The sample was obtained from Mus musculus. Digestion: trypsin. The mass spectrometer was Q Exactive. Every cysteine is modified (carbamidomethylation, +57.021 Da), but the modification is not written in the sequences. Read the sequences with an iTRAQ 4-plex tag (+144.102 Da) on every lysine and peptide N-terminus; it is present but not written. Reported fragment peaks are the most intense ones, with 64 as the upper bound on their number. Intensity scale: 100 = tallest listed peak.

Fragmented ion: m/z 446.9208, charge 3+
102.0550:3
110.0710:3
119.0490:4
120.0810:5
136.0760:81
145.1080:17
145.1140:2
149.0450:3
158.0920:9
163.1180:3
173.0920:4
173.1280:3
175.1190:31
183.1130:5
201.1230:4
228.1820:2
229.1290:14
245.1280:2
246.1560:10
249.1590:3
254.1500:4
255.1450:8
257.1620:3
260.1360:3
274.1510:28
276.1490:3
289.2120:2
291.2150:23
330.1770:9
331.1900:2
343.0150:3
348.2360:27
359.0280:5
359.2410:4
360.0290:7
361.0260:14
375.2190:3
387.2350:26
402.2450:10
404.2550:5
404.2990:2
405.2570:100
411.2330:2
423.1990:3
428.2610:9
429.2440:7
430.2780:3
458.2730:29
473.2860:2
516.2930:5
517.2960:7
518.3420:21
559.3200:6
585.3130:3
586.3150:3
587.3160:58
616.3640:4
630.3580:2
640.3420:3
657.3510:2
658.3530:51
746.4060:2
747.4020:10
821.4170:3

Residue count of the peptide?
10 residues long.

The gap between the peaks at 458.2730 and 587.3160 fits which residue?
The interval measures 129.0430 and matches glutamate (E), residue mass 129.0426.

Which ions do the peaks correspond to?
102.06 = immonium E | 136.08 = immonium Y | 145.11 = whole tag | 246.16 = a1 | 274.15 = b1 | 291.22 = y1 | 348.24 = y2 | 359.24 = a2 | 387.24 = b2 | 405.26 = y3 | 430.28 = a3 | 458.27 = b3 | 518.34 = y4 | 559.32 = a4 | 587.32 = b4 | 630.36 = a5 | 640.34 = b5-H2O | 658.35 = b5 | 821.42 = b6

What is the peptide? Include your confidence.
- EIAEAYLGGK (confidence 0.99)